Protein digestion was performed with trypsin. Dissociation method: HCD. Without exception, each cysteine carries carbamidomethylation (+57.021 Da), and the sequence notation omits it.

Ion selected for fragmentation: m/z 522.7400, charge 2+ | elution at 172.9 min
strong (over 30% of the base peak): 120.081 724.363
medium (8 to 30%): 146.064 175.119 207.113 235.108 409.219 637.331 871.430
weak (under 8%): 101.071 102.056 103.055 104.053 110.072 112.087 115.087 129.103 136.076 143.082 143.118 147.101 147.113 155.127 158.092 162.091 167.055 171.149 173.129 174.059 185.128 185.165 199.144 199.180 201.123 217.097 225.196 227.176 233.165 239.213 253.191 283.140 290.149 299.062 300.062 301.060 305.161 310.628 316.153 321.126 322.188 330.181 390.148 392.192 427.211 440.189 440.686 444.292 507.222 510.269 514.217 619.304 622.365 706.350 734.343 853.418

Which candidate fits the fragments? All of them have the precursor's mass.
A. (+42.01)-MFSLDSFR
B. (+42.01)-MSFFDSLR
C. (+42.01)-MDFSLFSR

Answer: A ((+42.01)-MFSLDSFR). The counts of b and y ions that match are 8 for A, 4 for B and 4 for C.

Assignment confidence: strong
Fragment ions: 120.08 (F immonium); 724.36 (y6); 409.22 (y3); 637.33 (y5); 175.12 (y1); 871.43 (y7); 207.11 (internal-FS-28); 146.06 (a1); 235.11 (internal-FS); 104.05 (M immonium); 174.06 (b1); 217.10 (internal-FS-18); 321.13 (b2); 390.15 (b3-18); 173.13 (internal-SL-28); 158.09 (y1-17); 706.35 (y6-18); 322.19 (y2); 305.16 (y2-17); 507.22 (y4-17); 201.12 (internal-SL); 853.42 (y7-18); 392.19 (y3-17); 112.09 (R-17 immonium); 427.21 (y7-18^2); 316.15 (internal-SLD)